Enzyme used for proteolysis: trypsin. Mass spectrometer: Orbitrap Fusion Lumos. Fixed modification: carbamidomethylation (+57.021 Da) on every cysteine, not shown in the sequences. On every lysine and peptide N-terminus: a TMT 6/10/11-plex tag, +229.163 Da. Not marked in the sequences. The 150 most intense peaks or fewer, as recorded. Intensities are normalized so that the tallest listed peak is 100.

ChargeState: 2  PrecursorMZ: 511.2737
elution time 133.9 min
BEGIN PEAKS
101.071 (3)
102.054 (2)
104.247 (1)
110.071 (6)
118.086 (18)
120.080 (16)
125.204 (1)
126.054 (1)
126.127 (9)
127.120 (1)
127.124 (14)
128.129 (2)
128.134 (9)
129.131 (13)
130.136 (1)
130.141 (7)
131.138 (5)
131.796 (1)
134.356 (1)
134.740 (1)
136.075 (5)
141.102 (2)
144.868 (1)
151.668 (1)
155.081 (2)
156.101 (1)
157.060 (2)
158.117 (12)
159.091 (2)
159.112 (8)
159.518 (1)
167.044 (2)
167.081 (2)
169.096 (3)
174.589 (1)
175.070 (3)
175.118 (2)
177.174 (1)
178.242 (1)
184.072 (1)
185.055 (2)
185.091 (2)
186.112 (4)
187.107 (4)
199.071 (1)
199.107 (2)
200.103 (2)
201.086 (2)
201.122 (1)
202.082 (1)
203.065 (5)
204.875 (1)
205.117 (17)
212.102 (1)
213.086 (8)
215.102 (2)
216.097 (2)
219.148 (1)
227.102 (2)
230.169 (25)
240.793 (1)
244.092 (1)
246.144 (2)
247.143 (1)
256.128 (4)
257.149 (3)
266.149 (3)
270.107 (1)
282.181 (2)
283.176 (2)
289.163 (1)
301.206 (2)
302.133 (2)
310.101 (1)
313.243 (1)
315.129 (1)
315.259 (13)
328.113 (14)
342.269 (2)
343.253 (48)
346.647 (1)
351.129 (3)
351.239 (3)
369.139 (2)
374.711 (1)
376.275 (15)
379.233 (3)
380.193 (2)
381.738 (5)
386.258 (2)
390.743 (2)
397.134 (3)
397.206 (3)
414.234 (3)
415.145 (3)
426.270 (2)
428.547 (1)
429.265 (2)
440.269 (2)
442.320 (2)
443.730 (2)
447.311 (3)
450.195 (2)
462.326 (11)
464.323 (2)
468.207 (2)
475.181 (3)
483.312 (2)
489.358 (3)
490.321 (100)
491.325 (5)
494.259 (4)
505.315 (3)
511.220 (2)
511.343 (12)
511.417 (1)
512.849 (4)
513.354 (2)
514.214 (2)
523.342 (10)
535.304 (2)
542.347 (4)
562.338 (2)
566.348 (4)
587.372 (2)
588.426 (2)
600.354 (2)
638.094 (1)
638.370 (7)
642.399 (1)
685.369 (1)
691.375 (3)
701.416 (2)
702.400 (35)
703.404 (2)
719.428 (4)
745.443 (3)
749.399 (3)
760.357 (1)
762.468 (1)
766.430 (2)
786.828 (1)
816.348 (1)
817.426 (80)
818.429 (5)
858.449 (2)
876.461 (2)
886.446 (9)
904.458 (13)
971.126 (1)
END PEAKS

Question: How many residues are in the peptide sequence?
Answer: Its length is 7 residues.

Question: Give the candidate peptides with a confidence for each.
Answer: LFPDDSV
Estimated probability: 98%

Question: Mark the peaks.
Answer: 118.086 [y1], 120.080 [immonium F], 126.127 [reporter], 127.120 [reporter], 127.124 [reporter], 128.129 [reporter], 128.134 [reporter], 129.131 [reporter], 130.136 [reporter], 130.141 [reporter], 131.138 [reporter], 175.070 [internal-DS-CO], 185.055 [internal-DS-H2O], 185.091 [internal-PD-CO], 187.107 [y2-H2O], 203.065 [internal-DS], 205.117 [y2], 213.086 [internal-PD], 230.169 [cleaved tag], 302.133 [y3-H2O], 315.259 [a1], 328.113 [internal-PDD], 343.253 [b1], 415.145 [internal-PDDS], 462.326 [a2], 475.181 [internal-FPDD], 490.321 [b2], 491.325 [b2 13C], 514.214 [y5-H2O], 587.372 [b3], 702.400 [b4], 703.404 [b4 13C], 817.426 [b5], 818.429 [b5 13C], 876.461 [a6], 886.446 [b6-H2O], 904.458 [b6]

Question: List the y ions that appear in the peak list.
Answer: y1 and y2.

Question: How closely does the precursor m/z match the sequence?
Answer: Theoretical m/z 511.2738; mass error -0.2 ppm.

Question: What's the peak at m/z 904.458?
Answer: The m/z 904.458 peak is b6, meaning the first 6 residues (LFPDDS), charge 1+.